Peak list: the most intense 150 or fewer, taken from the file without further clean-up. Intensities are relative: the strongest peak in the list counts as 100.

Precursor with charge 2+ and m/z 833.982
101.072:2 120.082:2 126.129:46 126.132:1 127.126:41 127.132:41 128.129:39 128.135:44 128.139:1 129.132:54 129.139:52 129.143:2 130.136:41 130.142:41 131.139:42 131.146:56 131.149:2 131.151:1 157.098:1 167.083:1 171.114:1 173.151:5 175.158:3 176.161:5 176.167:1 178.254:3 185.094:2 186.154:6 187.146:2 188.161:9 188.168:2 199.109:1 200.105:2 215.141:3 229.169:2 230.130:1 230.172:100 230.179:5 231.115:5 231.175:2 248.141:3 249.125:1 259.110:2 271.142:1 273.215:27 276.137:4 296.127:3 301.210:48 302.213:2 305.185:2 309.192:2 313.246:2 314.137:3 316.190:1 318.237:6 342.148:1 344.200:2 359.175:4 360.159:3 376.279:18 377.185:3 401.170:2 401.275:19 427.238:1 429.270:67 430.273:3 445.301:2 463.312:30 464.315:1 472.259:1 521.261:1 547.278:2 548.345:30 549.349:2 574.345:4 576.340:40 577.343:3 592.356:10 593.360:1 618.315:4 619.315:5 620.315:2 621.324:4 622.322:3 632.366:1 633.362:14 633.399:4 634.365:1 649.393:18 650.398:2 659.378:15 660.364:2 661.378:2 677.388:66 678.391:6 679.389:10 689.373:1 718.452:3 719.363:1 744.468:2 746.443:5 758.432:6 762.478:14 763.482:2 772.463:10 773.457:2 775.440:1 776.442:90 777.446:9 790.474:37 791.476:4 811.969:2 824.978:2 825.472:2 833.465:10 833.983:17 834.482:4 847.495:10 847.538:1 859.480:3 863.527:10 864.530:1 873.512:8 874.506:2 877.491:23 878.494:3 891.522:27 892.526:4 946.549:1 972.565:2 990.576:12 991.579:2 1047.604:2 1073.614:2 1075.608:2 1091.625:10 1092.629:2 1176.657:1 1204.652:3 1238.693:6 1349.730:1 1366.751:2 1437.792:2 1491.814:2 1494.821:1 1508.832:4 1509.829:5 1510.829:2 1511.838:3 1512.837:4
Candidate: [+229.1629]-AQFTLTPSESK[+229.1629] (99%)
Modifications: a TMT 6/10/11-plex tag on the N-terminus and a TMT 6/10/11-plex tag on K11; Elemental formula: C69[13C]8H125N15[15N]2O23; Calculated mass: 1665.9343 Da; Explained intensity: 89%; Cleavages seen: 10 of 10; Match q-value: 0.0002; Protein: Uncharacterized protein (Dhaf_2823, B8FXC8); Organism: Desulfitobacterium hafniense; Residues the ladder does not order: none
Fragment assignments:
- 230.172: cleaved tag
- 776.442: y5+
- 429.270: b2+
- 677.388: b4+
- 131.146: reporter
- 129.132: reporter
- 129.139: reporter
- 301.210: b1+
- 126.129: reporter
- 128.135: reporter
- 131.139: reporter
- 127.126: reporter
- 130.142: reporter
- 130.136: reporter
- 127.132: reporter
- 576.340: b3+
- 128.129: reporter
- 790.474: b5+
- 463.312: y2+
- 548.345: a3+
- 891.522: b6+
- 273.215: a1+
- 877.491: y6+
- 401.275: a2+
- 376.279: y1+
- 649.393: a4+
- 833.983: precursor++
- 659.378: b4-H2O+
- 762.478: a5+
- 990.576: y7+
- 592.356: y3+
- 679.389: y4+
- 863.527: a6+
- 772.463: b5-H2O+
- 1091.625: y8+
- 777.446: y5+ iso1
- 873.512: b6-H2O+
- 1238.693: y9+
- 678.391: b4+ iso1
- 758.432: y5-H2O+
- 231.115: internal FT-H2O
- 359.175: internal QFT-H2O
- 791.476: b5+ iso1
- 276.137: internal QF
- 834.482: precursor++ iso1
- 892.526: b6+ iso1
- 574.345: y3-H2O+
- 859.480: y6-H2O+
- 377.185: internal QFT
- 577.343: b3+ iso1
- 215.141: internal TL
- 248.141: internal QF-CO
- 430.273: b2+ iso1
- 296.127: internal PSE-H2O
- 878.494: y6+ iso1
- 314.137: internal PSE
- 1204.652: b9+
- 187.146: internal TL-CO
- 231.175: cleaved tag iso1
- 401.170: internal PSES
- 185.094: internal PS
- 763.482: a5+ iso1
- 824.978: precursor-H2O++
- 549.349: a3+ iso1
- 1092.629: y8+ iso1
- 302.213: b1+ iso1
- 1366.751: y10+
- 972.565: y7-H2O+
- 131.149: reporter
- 650.398: a4+ iso1
- 1075.608: b8+
- 120.082: imm F
- 991.579: y7+ iso1
- 101.072: imm Q
- 661.378: y4-H2O+
- 129.143: reporter
- 445.301: y2-H2O+
- 660.364: b4-NH3+
- 825.472: precursor-H2O++ iso1
- 1073.614: y8-H2O+
- 464.315: y2+ iso1
- 1349.730: y10-NH3+
- 167.083: internal PS-H2O
- 126.132: reporter
- 316.190: internal TLT
- 249.125: internal FT
- 1176.657: a9+
- 171.114: internal TP-CO
- 128.139: reporter
- 864.530: a6+ iso1
- 199.109: internal TP
- 157.098: internal PS-CO
- 131.151: reporter
- 593.360: y3+ iso1

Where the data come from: The analysed material came from Desulfitobacterium hafniense DCB-2. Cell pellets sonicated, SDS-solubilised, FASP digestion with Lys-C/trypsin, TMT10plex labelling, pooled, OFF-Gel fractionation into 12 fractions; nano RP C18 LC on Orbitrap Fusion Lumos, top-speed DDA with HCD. Sample details: strain: DCB-2; material: cells; extract: OFF-Gel peptide fraction; fraction: 07. Digestion was done with trypsin. Acquisition details: instrument Orbitrap Fusion Lumos, fragmentation HCD.